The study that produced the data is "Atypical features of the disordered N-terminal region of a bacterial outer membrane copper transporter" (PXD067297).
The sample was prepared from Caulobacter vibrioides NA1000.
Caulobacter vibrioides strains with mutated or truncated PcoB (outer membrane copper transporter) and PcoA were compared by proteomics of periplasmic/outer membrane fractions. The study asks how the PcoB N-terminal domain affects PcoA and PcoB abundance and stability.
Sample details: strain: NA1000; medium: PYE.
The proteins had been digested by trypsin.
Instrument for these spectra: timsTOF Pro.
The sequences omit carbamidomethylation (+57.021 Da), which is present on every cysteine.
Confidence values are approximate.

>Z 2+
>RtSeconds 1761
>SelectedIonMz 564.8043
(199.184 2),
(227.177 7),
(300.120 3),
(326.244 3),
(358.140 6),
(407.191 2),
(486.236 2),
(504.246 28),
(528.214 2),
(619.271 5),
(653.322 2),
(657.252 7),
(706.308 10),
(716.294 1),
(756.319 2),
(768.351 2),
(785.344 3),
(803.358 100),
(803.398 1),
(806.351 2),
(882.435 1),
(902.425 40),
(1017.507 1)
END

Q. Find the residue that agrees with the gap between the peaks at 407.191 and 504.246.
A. Difference 97.055, in line with proline (P) (residue mass 97.053).

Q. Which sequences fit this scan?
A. IIVPSDPMEK
Match confidence: 99%

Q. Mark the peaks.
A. 803.358 -> y(7)+, 902.425 -> y(8)+, 504.246 -> y(4)+, 706.308 -> y(6)+, 657.252 -> internal PSDPME, 227.177 -> b(2)+, 358.140 -> internal PME, 619.271 -> y(5)+, 326.244 -> b(3)+, 300.120 -> internal PSD, 785.344 -> y(7)-H2O+, 486.236 -> y(4)-H2O+, 199.184 -> a(2)+, 407.191 -> y(3)+, 528.214 -> internal PSDPM

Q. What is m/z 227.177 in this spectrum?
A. m/z 227.177 is identified as b(2)+, representing the first 2 residues (II), charge 1+.